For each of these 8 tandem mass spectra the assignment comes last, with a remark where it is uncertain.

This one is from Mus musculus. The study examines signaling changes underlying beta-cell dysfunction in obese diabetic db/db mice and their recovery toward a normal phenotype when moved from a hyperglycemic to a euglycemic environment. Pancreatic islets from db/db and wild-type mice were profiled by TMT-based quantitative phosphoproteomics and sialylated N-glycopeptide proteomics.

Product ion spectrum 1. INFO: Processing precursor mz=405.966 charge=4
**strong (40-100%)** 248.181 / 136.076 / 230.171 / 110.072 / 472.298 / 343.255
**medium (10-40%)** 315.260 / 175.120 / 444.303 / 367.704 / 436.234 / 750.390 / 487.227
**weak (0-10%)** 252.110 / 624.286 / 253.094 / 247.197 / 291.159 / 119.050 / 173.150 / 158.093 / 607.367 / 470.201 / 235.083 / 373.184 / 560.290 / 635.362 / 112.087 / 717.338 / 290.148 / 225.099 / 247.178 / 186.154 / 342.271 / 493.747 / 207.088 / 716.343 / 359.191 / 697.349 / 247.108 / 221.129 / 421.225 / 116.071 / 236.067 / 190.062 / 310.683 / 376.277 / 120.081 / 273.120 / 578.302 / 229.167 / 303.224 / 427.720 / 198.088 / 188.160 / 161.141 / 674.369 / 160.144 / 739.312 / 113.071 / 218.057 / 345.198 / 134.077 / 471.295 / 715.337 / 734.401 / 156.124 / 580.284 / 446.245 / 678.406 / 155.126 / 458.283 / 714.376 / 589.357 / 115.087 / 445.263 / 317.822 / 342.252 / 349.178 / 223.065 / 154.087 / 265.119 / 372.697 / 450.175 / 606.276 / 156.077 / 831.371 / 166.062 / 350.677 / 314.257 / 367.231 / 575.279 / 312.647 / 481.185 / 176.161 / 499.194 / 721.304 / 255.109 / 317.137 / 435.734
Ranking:
* [+229.1629]-IEYVS[+79.9663]LDAFVR | 40%
* something unlisted | 60%
Peak labels: Y immonium = 136.076, tag ion = 230.171, b2 = 472.298, b1 = 343.255, a1 = 315.260, y1 = 175.120, a2 = 444.303, y1-NH3 = 158.093, a3 = 607.367, b3 = 635.362, R-NH3 immonium = 112.087, F immonium = 120.081

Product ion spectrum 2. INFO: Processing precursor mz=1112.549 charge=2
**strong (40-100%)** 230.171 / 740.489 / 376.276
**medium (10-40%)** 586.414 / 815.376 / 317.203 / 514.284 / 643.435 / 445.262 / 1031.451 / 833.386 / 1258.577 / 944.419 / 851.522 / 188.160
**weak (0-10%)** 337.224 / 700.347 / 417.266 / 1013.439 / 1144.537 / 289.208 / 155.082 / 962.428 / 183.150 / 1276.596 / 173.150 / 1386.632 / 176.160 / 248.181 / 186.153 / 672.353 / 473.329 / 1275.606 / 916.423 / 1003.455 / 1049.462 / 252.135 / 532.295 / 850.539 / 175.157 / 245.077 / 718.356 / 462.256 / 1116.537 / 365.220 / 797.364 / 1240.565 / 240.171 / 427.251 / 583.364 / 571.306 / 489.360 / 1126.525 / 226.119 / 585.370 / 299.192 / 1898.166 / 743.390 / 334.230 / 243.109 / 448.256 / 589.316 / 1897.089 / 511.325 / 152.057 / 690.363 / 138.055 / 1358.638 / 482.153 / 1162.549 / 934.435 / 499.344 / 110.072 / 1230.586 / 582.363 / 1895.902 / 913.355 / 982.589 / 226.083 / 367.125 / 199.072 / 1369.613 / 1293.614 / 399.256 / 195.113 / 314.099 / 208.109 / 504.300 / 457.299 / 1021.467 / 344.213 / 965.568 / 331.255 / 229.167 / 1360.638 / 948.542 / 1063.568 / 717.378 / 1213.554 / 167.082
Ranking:
* [+229.1629]-SQSGEDES[+79.9663]LNQPGPIK[+229.1629] | 99%
Peak labels: tag ion = 230.171, y5 = 740.489, y1 = 376.276, y3 = 586.414, b6-H2O = 815.376, b1 = 317.203, b3-H2O = 514.284, y4 = 643.435, b2 = 445.262, b8-H3PO4 = 1031.451, b6 = 833.386, b10-H3PO4 = 1258.577, b7-H2O = 944.419, y6-NH3 = 851.522, b5-H2O = 700.347, a2 = 417.266, b9-H3PO4 = 1144.537, a1 = 289.208, internal PG = 155.082, b7 = 962.428, b11-H3PO4 = 1386.632, internal PGP = 252.135, b3 = 532.295, internal ED = 245.077, b5 = 718.356, internal PGPI = 365.220, b2-H2O = 427.251, b4-H2O = 571.306, y2 = 489.360, internal QP = 226.119, internal NQ = 243.109, b4 = 589.316, a5 = 690.363, a7 = 934.435, y7 = 982.589, a3 = 504.300, y7-NH3 = 965.568, precursor-H3PO4 2+ = 1063.568

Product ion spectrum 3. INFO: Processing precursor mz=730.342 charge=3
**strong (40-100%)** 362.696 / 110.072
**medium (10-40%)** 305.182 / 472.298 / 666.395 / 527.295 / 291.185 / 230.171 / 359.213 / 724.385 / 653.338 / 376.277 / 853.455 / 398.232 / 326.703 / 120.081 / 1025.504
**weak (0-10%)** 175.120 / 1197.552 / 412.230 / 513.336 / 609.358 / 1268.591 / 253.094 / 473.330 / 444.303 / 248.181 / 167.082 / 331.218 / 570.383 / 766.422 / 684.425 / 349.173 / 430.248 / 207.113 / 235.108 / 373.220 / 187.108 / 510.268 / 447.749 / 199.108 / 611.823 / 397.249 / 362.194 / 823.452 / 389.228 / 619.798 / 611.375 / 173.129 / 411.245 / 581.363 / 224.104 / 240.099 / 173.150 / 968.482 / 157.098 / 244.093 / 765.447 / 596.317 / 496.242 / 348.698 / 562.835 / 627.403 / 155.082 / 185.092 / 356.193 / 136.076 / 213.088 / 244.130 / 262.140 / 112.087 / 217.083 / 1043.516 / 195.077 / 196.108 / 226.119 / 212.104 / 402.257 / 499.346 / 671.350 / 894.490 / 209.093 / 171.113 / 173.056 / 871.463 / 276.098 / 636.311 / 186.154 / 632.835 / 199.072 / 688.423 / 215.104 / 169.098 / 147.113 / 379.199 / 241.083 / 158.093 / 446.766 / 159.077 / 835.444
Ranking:
* [+229.1629]-EIHDVAGDGDSLGS[+79.9663]PGPTR | 98%
Peak labels: b4 2+ = 362.696, H immonium = 110.072, b3 2+ = 305.182, b2 = 472.298, y5 = 527.295, tag ion = 230.171, b1 = 359.213, b4 = 724.385, y7-H3PO4 = 653.338, y9-H3PO4 = 853.455, y11-H3PO4 = 1025.504, y1 = 175.120, y13-H3PO4 = 1197.552, b5 2+ = 412.230, b3 = 609.358, y14-H3PO4 = 1268.591, internal HD = 253.094, a2 = 444.303, a1 = 331.218, y8-H3PO4 = 766.422, y4-NH3 2+ = 207.113, y3 = 373.220, internal DV-CO = 187.108, y5-NH3 = 510.268, b6 2+ = 447.749, internal PT = 199.108, b5 = 823.452, b10 2+ = 619.798, a3 = 581.363, y10-H3PO4 = 968.482, internal AGD = 244.093, y6-H3PO4 = 596.317, internal PG = 155.082, y3-NH3 = 356.193, R-NH3 immonium = 112.087, b6 = 894.490, internal VA = 171.113, internal GD = 173.056, internal DV = 215.104, y1-NH3 = 158.093

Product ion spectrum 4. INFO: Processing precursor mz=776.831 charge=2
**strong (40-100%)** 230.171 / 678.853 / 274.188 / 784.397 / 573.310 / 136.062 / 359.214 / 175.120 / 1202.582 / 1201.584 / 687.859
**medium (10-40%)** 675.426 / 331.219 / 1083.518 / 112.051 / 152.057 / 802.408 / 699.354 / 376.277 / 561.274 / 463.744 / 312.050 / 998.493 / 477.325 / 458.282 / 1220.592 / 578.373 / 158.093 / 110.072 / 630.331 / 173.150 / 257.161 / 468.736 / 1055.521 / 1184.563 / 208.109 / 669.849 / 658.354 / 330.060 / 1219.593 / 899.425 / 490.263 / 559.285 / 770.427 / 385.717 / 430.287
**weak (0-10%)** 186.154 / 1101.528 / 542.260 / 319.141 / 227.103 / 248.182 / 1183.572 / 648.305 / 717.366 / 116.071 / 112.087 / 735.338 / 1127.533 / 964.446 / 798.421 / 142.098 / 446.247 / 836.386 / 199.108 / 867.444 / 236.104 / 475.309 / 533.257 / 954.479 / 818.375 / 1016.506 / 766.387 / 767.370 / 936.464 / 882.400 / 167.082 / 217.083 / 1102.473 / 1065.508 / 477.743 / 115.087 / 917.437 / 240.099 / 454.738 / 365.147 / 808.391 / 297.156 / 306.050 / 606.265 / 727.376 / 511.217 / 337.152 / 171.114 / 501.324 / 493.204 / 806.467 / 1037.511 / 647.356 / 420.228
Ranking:
* [+229.1629]-EVDGS[+79.9663]VS[+79.9663]SEVR | 90%
* [+229.1629]-EVDGS[+79.9663]VSS[+79.9663]EVR | 10%
The peaks do not settle the modification site.
Peak labels, taking the likeliest candidate: tag ion = 230.171, y2 = 274.188, b3 = 573.310, b1 = 359.214, y1 = 175.120, a1 = 331.219, b5-H3PO4 = 699.354, b2 = 458.282, y1-NH3 = 158.093, b4 = 630.331, y2-NH3 = 257.161, y6-H3PO4 = 658.354, y4 = 490.263, y5-H3PO4 = 559.285, a2 = 430.287, R-NH3 immonium = 112.087, b6-H3PO4 = 798.421

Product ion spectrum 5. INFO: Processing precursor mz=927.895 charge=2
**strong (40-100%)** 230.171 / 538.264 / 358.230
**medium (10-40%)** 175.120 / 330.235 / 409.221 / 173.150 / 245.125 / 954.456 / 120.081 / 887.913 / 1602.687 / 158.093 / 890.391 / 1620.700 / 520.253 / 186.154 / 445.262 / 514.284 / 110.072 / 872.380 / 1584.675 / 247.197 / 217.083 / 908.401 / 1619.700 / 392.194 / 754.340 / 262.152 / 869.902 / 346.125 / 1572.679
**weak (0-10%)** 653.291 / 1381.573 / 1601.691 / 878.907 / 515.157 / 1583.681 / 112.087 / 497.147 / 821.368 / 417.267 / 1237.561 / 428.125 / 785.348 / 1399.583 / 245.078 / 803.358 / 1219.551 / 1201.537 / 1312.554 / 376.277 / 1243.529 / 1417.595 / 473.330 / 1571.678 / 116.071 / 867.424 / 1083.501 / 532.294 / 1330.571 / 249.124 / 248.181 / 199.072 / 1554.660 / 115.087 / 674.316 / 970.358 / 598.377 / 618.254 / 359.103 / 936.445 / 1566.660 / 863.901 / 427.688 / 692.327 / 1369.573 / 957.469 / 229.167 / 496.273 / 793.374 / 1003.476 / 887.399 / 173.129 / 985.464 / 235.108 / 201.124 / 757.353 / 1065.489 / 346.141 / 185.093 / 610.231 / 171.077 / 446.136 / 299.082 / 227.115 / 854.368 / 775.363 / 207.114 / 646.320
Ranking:
* [+229.1629]-QSS[+79.9663]C[+57.0215]ESITDEFSR | 80%
* [+229.1629]-QSSC[+57.0215]ES[+79.9663]ITDEFSR | 15%
The peaks do not settle the modification site.
Peak labels, taking the likeliest candidate: tag ion = 230.171, y4 = 538.264, b1 = 358.230, y1 = 175.120, a1 = 330.235, y3 = 409.221, y2-NH3 = 245.125, y8 = 954.456, F immonium = 120.081, y1-NH3 = 158.093, b6-H3PO4 = 890.391, y4-H2O = 520.253, b2 = 445.262, b3-H3PO4 = 514.284, internal ES = 217.083, y3-NH3 = 392.194, y6 = 754.340, y2 = 262.152, internal TDE = 346.125, y5 = 653.291, precursor-H3PO4 2+ = 878.907, R-NH3 immonium = 112.087, a2 = 417.267, y12-H3PO4 = 1399.583, internal DE = 245.078, b5-H3PO4 = 803.358, b9-H3PO4 = 1219.551, y11-H3PO4 = 1312.554, y10 = 1243.529, y7 = 867.424, y9 = 1083.501, internal ES-H2O = 199.072, b4-H3PO4 = 674.316, b6-H2O = 970.358, y8-H2O = 936.445, b7-H3PO4 = 1003.476, internal SI-CO = 173.129, internal FS = 235.108, internal SI = 201.124, y9-H2O = 1065.489, internal FS-CO = 207.114

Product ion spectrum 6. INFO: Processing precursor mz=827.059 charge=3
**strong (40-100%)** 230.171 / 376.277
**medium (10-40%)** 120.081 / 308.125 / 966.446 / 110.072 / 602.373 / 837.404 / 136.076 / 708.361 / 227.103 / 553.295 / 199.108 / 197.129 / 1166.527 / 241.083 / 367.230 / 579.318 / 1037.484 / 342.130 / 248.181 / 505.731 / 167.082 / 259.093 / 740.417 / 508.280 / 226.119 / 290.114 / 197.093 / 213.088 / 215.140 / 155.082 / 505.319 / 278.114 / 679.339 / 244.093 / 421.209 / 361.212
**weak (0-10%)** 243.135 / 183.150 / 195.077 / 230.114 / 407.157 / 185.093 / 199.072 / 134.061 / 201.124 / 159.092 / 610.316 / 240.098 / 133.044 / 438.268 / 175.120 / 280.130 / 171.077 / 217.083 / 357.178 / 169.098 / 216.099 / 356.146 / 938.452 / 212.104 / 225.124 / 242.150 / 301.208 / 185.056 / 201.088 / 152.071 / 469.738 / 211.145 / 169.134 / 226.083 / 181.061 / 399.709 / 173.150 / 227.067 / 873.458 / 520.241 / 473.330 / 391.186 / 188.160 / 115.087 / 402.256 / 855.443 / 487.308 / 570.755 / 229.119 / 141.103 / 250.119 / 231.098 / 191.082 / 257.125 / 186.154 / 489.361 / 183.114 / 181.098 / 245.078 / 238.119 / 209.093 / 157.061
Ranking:
* [+229.1629]-MFAEEEAELTQDSS[+79.9663]PEK[+229.1629] | 65%
* [+229.1629]-MFAEEEAELTQDS[+79.9663]SPEK[+229.1629] | 20%
* something unlisted | 15%
The peaks do not settle the modification site.
Peak labels, taking the likeliest candidate: tag ion = 230.171, y1 = 376.277, F immonium = 120.081, b6 = 966.446, y3 = 602.373, b5 = 837.404, b4 = 708.361, b8 = 1166.527, b3 = 579.318, b7 = 1037.484, b2 = 508.280, y2 = 505.319, b1 = 361.212, a6 = 938.452, y6-H3PO4 = 873.458, y2-H2O = 487.308

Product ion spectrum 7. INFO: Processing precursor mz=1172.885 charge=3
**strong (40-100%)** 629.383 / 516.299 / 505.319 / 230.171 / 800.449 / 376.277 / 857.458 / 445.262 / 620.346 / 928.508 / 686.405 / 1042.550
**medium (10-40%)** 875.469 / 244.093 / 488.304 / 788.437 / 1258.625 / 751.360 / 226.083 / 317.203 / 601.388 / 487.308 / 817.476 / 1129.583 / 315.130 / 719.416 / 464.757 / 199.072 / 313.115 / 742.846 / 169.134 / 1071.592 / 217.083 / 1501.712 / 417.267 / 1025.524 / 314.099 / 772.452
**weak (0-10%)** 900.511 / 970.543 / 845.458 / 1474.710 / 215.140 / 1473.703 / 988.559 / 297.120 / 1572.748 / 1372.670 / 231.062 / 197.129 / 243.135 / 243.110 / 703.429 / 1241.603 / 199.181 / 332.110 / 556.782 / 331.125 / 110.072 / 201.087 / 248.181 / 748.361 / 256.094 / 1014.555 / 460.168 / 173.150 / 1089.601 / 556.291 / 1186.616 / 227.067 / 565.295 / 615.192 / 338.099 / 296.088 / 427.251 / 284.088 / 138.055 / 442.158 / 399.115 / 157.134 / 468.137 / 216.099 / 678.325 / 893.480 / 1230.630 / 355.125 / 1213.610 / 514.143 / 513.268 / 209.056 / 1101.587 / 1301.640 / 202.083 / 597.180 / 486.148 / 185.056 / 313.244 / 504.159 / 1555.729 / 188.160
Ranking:
* [+229.1629]-SQALGNQNSENEALLEGDDDTLSS[+79.9663]VDEK[+229.1629] | 95%
Peak labels: b4 = 629.383, b3 = 516.299, y2 = 505.319, tag ion = 230.171, b6 = 800.449, y1 = 376.277, b2 = 445.262, y3 = 620.346, b7 = 928.508, b5 = 686.405, b8 = 1042.550, y6-H3PO4 = 875.469, internal EN = 244.093, a3 = 488.304, y5-H3PO4 = 788.437, b10 = 1258.625, internal EN-H2O = 226.083, b1 = 317.203, a4 = 601.388, y2-H2O = 487.308, b9 = 1129.583, internal NEA = 315.130, y4 = 719.416, internal SE-H2O = 199.072, internal NSE-H2O = 313.115, internal SE = 217.083, b12 = 1501.712, a2 = 417.267, b8-NH3 = 1025.524, internal DDT-H2O = 314.099, a6 = 772.452, a7 = 900.511, a12 isotope = 1474.710, internal TL = 215.140, a12 = 1473.703, y7-H3PO4 = 988.559, internal NEA-H2O = 297.120, b13 = 1572.748, b11 = 1372.670, internal DD = 231.062, internal TL-H2O = 197.129, internal LE = 243.135, internal NQ = 243.110, b10-NH3 = 1241.603, internal DDT = 332.110, internal NSE = 331.125, internal EA = 201.087, a8 = 1014.555, internal SENE = 460.168, y8-H3PO4 = 1089.601, b2-H2O = 427.251, internal EN-CO = 216.099, a10 = 1230.630, a9 = 1101.587, internal NS = 202.083, b13-NH3 = 1555.729

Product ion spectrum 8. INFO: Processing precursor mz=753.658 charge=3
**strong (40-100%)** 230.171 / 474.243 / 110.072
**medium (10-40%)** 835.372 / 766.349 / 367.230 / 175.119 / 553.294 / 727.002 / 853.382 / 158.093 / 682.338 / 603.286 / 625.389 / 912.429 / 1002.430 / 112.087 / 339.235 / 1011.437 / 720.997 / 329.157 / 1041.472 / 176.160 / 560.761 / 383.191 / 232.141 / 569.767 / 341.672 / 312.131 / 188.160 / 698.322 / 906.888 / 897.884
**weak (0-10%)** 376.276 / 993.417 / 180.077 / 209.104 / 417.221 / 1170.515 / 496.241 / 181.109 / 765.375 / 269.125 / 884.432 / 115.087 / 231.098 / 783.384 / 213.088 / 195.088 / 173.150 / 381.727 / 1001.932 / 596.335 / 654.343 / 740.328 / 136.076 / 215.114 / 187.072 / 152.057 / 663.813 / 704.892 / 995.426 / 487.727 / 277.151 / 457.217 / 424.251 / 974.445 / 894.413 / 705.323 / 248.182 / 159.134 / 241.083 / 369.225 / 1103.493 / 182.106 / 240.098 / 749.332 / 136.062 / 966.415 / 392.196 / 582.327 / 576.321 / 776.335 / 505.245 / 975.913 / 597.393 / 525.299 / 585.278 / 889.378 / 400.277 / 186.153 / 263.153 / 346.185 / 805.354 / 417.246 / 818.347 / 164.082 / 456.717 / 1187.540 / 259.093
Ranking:
* [+229.1629]-HGEETEEERS[+79.9663]YEGANGR | 99%
Peak labels: tag ion = 230.171, y5 = 474.243, H immonium = 110.072, y8-H3PO4 = 835.372, y7 = 766.349, b1 = 367.230, y1 = 175.119, b3 = 553.294, y1-NH3 = 158.093, b4 = 682.338, y6 = 603.286, b6 = 912.429, R-NH3 immonium = 112.087, a1 = 339.235, precursor-H3PO4 3+ = 720.997, y3-NH3 = 329.157, b7 = 1041.472, y10-H3PO4 2+ = 560.761, b5-H2O 2+ = 383.191, y2 = 232.141, b4 2+ = 341.672, b10-H3PO4 2+ = 698.322, y16-H3PO4 2+ = 897.884, y4 = 417.221, b8 = 1170.515, y9-H3PO4 2+ = 496.241, b5-H2O = 765.375, a6 = 884.432, internal ET = 231.098, b5 = 783.384, internal ET-H2O = 213.088, a4 = 654.343, y13-H3PO4 2+ = 740.328, Y immonium = 136.076, y2-NH3 = 215.114, internal GE = 187.072, b9 2+ = 663.813, b3 2+ = 277.151, y5-NH3 = 457.217, b2 = 424.251, b6-H2O = 894.413, internal EE-H2O = 241.083, b5 2+ = 392.196, a3 = 525.299, y6-H2O = 585.278, y3 = 346.185, b6 2+ = 456.717, internal EE = 259.093